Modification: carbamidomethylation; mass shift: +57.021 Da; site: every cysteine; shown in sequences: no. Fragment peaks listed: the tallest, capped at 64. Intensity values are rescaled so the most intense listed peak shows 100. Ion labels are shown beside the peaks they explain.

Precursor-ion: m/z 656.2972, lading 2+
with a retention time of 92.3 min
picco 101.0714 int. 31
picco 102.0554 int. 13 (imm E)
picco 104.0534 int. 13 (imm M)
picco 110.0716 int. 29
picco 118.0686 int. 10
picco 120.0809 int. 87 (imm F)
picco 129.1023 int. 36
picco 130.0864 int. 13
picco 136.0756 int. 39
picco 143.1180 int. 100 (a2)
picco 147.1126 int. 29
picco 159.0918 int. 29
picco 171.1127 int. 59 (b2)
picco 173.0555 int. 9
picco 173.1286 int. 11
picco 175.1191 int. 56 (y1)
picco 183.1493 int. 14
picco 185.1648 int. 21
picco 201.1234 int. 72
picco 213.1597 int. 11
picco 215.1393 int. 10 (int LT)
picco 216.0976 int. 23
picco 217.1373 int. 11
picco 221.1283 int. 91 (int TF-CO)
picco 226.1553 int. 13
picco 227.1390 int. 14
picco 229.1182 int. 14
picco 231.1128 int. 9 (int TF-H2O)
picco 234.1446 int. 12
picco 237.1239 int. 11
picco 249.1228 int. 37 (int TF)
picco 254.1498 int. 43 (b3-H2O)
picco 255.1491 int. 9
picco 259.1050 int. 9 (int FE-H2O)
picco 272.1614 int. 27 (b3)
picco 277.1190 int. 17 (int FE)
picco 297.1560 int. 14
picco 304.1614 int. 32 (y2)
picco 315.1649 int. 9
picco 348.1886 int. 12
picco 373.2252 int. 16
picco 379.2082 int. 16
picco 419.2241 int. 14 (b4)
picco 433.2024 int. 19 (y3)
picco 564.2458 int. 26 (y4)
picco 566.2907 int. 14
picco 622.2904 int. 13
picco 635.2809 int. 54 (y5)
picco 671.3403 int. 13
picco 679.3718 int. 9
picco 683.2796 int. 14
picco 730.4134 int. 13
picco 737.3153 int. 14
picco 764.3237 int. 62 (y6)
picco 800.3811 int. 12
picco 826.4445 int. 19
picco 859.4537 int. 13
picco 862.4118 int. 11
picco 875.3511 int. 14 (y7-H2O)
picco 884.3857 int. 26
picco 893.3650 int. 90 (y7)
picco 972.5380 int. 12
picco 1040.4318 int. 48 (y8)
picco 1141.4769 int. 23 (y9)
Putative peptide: GLTFEEAMEER
Match probability: 99%
Other contenders: n/a
Mods: none
Calculated monoisotopic mass: 1310.5813 Da
Explained intensity: 57%
Order taken from the database: G1-L2
Apparently also in the isolation window: GDSQVFLFANSK, charge 2, m/z 656.83; its peaks: y1 147.11, b2 173.06, y2 234.14, y3 348.19, y5 566.29, y6 679.37, y7 826.44

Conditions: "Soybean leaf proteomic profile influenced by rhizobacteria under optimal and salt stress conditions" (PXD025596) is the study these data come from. Sample origin: Glycine max. Sample conditions: material: leaf; setting: growth chamber, vermiculite; time: 28 days after planting. Digestion was done with trypsin. Instrument: Q Exactive HF.